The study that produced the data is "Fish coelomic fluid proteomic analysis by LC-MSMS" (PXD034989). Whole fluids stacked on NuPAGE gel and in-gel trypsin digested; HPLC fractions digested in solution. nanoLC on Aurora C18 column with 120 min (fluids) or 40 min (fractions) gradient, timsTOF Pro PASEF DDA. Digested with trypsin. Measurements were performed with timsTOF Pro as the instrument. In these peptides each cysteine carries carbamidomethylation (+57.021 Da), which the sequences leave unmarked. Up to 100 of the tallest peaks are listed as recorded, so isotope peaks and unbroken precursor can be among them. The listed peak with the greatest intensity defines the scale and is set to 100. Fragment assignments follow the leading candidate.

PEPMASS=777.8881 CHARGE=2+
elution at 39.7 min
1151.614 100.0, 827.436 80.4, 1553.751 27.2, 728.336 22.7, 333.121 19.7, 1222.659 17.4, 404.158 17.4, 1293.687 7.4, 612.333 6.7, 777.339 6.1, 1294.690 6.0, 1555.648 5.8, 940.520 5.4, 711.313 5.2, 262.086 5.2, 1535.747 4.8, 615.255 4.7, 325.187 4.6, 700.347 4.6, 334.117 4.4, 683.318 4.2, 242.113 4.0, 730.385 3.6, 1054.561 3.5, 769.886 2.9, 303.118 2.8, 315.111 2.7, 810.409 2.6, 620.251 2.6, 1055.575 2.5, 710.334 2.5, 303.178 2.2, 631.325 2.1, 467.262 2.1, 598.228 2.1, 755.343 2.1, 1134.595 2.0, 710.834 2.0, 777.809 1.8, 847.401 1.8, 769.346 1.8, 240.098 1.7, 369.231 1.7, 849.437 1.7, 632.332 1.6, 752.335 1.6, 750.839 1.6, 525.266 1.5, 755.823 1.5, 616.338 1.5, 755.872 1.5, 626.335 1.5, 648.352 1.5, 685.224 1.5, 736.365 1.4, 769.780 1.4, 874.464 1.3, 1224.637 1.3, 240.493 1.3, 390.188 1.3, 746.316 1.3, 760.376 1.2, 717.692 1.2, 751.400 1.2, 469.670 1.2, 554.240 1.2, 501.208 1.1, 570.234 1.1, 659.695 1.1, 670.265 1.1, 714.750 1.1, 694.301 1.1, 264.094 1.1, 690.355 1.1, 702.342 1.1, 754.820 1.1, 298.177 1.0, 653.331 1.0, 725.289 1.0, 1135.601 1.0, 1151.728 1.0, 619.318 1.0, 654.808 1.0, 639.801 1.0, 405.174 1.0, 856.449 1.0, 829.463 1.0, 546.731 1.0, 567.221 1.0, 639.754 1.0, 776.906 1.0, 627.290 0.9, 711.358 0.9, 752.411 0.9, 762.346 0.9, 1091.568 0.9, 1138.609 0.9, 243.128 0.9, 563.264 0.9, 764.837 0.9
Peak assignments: y2 +QR (303.178) | y5 +AEI (616.338) | y6 +N (730.385) | y7 +P (827.436) | y8 +I (940.520) | y9 +N (1054.561) | y10 +P (1151.614) | y11 +A (1222.659) | y12 +A (1293.687) | b2 +TC (262.086) | b3 +A (333.121) | b4 +A (404.158) | b5 +P (501.208) | b6 +N (615.255) | b7 +I (728.336) | y7-NH3 (810.409) | y10-NH3 (1134.595) | b3-H2O (315.111) | b6-NH3 (598.228) | b7-H2O (710.334) | b7-NH3 (711.313) | a7 (700.347) | internal-PNI (325.187) | internal-PNAEI (525.266) | y10-NH3 13C (1135.601) | y12 13C (1294.690)
Top candidate: TCAAPNIPNAEIQR
ID confidence: 99%
Formula: C64H107N21O22S
Backbone bonds with an ion: 9 of 13